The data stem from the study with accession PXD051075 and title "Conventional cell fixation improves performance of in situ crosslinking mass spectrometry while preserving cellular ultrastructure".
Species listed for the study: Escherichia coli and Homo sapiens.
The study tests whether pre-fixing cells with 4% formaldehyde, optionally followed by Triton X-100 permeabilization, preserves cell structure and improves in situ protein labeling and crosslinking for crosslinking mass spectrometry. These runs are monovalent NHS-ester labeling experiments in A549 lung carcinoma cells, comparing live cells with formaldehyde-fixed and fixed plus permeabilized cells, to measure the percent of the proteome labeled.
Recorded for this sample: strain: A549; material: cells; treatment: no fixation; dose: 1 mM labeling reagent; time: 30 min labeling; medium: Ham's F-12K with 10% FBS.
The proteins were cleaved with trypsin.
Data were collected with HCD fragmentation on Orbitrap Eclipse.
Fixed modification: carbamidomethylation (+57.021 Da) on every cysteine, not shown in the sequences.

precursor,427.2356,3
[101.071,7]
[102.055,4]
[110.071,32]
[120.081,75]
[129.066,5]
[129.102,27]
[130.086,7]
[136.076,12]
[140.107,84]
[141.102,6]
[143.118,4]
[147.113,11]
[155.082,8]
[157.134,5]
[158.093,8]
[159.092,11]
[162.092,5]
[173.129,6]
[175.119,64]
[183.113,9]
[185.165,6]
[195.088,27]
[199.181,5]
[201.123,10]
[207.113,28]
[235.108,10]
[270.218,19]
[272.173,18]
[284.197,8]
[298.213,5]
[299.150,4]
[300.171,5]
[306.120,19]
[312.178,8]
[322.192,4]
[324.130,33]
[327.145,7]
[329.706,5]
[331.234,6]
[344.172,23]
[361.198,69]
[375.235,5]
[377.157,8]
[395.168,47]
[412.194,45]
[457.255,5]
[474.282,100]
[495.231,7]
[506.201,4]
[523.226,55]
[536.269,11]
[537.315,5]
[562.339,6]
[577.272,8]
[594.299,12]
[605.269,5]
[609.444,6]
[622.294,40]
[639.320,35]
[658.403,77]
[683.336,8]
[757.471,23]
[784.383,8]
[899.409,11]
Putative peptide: HGEAQVK(prop)IWR
Posterior probability: 0.90
Modified residues: propionylation on K7
Calculated monoisotopic mass: 1278.6833 Da
Precursor error: +1.3 ppm
Annotation:
175.119 → y1
361.198 → y2
474.282 → y3
658.403 → y4
329.706 → y4++
757.471 → y5
195.088 → b2
324.130 → b3
395.168 → b4
523.226 → b5
622.294 → b6
158.093 → y1-NH3
344.172 → y2-NH3
457.255 → y3-NH3
306.120 → b3-H2O
377.157 → b4-H2O
506.201 → b5-NH3
605.269 → b6-NH3
495.231 → a5
594.299 → a6
270.218 → int K(prop)I-CO
284.197 → int VK(prop)
298.213 → int K(prop)I
300.171 → int IW
101.071 → Q immonium
102.055 → E immonium
110.071 → H immonium
159.092 → W immonium